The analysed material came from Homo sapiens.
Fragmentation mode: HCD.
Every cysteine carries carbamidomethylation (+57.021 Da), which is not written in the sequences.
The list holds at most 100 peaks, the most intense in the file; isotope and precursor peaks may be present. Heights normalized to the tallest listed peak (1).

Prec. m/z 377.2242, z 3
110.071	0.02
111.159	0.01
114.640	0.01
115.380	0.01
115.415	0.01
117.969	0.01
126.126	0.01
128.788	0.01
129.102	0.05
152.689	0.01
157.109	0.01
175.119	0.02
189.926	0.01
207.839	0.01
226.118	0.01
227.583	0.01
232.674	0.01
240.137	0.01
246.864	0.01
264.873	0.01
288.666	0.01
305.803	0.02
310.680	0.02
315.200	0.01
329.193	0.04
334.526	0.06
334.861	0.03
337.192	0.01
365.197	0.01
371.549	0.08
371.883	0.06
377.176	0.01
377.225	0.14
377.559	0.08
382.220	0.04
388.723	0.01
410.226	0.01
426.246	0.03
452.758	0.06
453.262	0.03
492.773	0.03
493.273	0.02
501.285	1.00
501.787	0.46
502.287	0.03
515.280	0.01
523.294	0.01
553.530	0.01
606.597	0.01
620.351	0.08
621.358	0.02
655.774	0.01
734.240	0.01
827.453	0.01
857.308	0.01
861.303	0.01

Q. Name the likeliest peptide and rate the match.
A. KPQRPPPPGR
Estimated confidence: high
Next best: none close

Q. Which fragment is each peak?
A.
* 501.285 = y9++
* 501.787 = y9++ isotope
* 377.225 = prec+++
* 377.559 = prec+++ isotope
* 371.549 = prec-NH3+++
* 620.351 = y6+
* 371.883 = prec-NH3+++ isotope
* 452.758 = y8++
* 334.526 = y9+++
* 382.220 = int PQR
* 329.193 = y3+
* 453.262 = y8++ isotope
* 426.246 = y4+
* 334.861 = y9+++ isotope
* 502.287 = y9++ 2nd isotope
* 492.773 = y9-NH3++
* 175.119 = y1+
* 310.680 = y6++
* 621.358 = y6+ isotope
* 493.273 = y9-NH3++ isotope
* 523.294 = y5+
* 226.118 = int PQ
* 157.109 = y1-H2O+